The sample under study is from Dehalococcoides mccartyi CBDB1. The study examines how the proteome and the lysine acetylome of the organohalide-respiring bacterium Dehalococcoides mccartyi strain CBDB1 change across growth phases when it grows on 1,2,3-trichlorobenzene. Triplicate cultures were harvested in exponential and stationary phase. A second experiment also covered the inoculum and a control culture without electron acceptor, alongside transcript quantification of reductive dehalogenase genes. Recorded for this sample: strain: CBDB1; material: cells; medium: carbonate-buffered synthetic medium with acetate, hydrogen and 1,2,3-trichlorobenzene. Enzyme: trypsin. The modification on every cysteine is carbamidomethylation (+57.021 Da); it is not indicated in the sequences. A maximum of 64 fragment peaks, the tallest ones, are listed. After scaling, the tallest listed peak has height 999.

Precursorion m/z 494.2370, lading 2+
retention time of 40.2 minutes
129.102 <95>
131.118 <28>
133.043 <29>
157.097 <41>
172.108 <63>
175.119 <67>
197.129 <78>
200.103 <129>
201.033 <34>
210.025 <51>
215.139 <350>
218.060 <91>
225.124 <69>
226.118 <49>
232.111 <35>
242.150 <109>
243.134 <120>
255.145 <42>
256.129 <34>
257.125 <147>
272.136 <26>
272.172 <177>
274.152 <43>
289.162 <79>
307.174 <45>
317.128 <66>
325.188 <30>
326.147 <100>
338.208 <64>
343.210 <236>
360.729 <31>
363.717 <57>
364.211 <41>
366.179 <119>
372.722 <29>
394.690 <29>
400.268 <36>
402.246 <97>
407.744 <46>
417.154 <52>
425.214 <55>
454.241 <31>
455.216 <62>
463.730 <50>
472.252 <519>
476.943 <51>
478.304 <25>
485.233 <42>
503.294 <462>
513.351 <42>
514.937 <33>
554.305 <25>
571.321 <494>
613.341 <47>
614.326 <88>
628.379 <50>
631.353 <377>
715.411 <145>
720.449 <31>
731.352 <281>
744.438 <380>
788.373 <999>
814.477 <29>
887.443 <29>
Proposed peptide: (carb)-GVGCVEAPR
Probability: 90%
Competing matches: n/a
Modifications: carbamylation on the N-terminus | Molecular formula: C39H66N14O14S | Precursor error: -0.9 ppm | Bonds covered: 8 of 8 | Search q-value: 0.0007 | Observed mass: 986.459 Da | Order not shown by the fragments: none
Explained peaks:
129.102 <95> "internal VG-CO"
131.118 <28> "?"
133.043 <29> "Imm-C(cam)"
157.097 <41> "internal VG"
172.108 <63> "a2+"
175.119 <67> "y1+"
197.129 <78> "?"
200.103 <129> "b2+"
201.033 <34> "?"
210.025 <51> "?"
215.139 <350> "?"
218.060 <91> "internal GC"
225.124 <69> "?"
226.118 <49> "?"
232.111 <35> "?"
242.150 <109> "?"
243.134 <120> "?"
255.145 <42> "y2-NH3+"
256.129 <34> "?"
257.125 <147> "b3+"
272.136 <26> "?"
272.172 <177> "y2+"
274.152 <43> "?"
289.162 <79> "?"
307.174 <45> "?"
317.128 <66> "internal VGC"
325.188 <30> "?"
326.147 <100> "?"
338.208 <64> "?"
343.210 <236> "y3+"
360.729 <31> "?"
363.717 <57> "?"
364.211 <41> "?"
366.179 <119> "y6++"
372.722 <29> "?"
394.690 <29> "y7++"
400.268 <36> "?"
402.246 <97> "?"
407.744 <46> "?"
417.154 <52> "b4+"
425.214 <55> "?"
454.241 <31> "y4-H2O+"
455.216 <62> "?"
463.730 <50> "?"
472.252 <519> "y4+"
476.943 <51> "?"
478.304 <25> "?"
485.233 <42> "parent-H2O++"
503.294 <462> "?"
513.351 <42> "?"
514.937 <33> "?"
554.305 <25> "?"
571.321 <494> "y5+"
613.341 <47> "?"
614.326 <88> "?"
628.379 <50> "?"
631.353 <377> "?"
715.411 <145> "?"
720.449 <31> "?"
731.352 <281> "y6+"
744.438 <380> "?"
788.373 <999> "y7+"
814.477 <29> "?"
887.443 <29> "y8+"